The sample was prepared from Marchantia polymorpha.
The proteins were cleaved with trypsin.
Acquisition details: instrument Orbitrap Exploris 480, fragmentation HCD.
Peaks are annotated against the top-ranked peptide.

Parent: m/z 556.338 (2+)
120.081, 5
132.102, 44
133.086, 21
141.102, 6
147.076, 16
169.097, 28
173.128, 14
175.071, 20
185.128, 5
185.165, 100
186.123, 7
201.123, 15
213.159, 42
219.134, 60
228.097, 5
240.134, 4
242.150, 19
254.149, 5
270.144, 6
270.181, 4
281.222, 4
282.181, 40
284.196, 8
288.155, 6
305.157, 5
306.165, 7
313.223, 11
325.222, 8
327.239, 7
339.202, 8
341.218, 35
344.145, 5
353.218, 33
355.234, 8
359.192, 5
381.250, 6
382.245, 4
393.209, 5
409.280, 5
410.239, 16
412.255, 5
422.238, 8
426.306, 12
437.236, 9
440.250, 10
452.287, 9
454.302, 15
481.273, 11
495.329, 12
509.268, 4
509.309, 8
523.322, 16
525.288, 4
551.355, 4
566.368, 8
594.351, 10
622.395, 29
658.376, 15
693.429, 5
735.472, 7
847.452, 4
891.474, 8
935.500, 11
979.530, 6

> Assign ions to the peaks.
132.10 -> y1 +L | 219.13 -> y2 +S | 306.17 -> y3 +S | 658.38 -> y7 | 213.16 -> b2 +VI | 284.20 -> b3 +A | 341.22 -> b4 +G | 454.30 -> b5 +L | 551.36 -> b6 +P | 622.40 -> b7 +A | 735.47 -> b8 +L | 201.12 -> y2-H2O | 288.16 -> y3-H2O | 359.19 -> y4-H2O | 185.17 -> a2 | 313.22 -> a4 | 426.31 -> a5 | 141.10 -> internal-PA-CO | 147.08 -> internal-SS-CO | 169.10 -> internal-PA | 175.07 -> internal-SS | 185.13 -> internal-IA | 242.15 -> internal-IAG | 282.18 -> internal-LPA | 339.20 -> internal-AGLP | 353.22 -> internal-PALA | 355.23 -> internal-IAGL | 440.25 -> internal-PALAS

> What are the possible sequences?
VIAGLPALASSL
Chance of being right: 0.99
Close rivals: none found